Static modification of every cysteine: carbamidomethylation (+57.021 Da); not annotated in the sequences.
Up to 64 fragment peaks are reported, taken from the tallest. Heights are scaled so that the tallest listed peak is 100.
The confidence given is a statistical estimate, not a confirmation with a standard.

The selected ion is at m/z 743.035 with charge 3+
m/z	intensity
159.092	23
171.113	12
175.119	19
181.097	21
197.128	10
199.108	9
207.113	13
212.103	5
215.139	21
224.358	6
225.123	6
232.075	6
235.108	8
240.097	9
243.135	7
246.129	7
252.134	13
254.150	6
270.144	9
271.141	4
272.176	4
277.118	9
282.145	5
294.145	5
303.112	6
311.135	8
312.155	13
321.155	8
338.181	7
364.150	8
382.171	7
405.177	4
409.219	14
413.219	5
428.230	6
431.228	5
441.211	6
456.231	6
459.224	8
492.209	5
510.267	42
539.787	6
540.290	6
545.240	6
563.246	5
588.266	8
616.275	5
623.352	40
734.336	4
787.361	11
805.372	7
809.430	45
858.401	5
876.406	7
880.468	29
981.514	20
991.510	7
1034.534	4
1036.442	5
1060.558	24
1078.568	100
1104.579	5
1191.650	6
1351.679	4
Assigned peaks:
1078.568 → y9
809.430 → y6
510.267 → y4
623.352 → y5
880.468 → y7
1060.558 → y9-H2O
159.092 → imm W
181.097 → internal-PT-H2O
215.139 → a2
981.514 → y8
175.119 → y1
409.219 → y3
252.134 → internal-PTA-H2O
312.155 → b3-H2O
207.113 → internal-SF-CO
171.113 → internal-PT-CO
787.361 → b7-H2O
277.118 → internal-FE
270.144 → internal-PTA
199.108 → internal-PT
235.108 → internal-SF
364.150 → internal-SFE
321.155 → y2-NH3
588.266 → b5-H2O
459.224 → b4-H2O
805.372 → b7
243.135 → b2
876.406 → b8
338.181 → y2
225.123 → b2-H2O
1191.650 → y10
540.290 → y9(2+) iso1
539.787 → y9(2+)
303.112 → internal-AAC
232.075 → internal-AC
1036.442 → b9
858.401 → b8-H2O
492.209 → internal-SFEQ
734.336 → b6
1351.679 → y11
405.177 → internal-FEQ
271.141 → internal-QAA
What it could be:
#1 ELSFEQAACLPTAWLTAYR (almost certain, 99%)
PTMs: only the fixed ones
Chemical formula: C101H151N25O30S
Theoretical neutral mass: 2226.0779 Da
Backbone bonds with an ion: 14 of 18
Protein: Zinc-binding dehydrogenase (OGH68_24640, A0ABY6IEG9)
Taxon: Streptomyces peucetius
Measured neutral mass: 2226.083 Da
Residues the ladder does not order: E1-L2, S3-Q6

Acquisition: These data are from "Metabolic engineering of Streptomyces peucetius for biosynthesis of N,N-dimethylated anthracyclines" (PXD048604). Biological source: Streptomyces peucetius subsp. caesius. The digesting enzyme was trypsin. Precursors were fragmented using HCD; instrument: Q Exactive HF.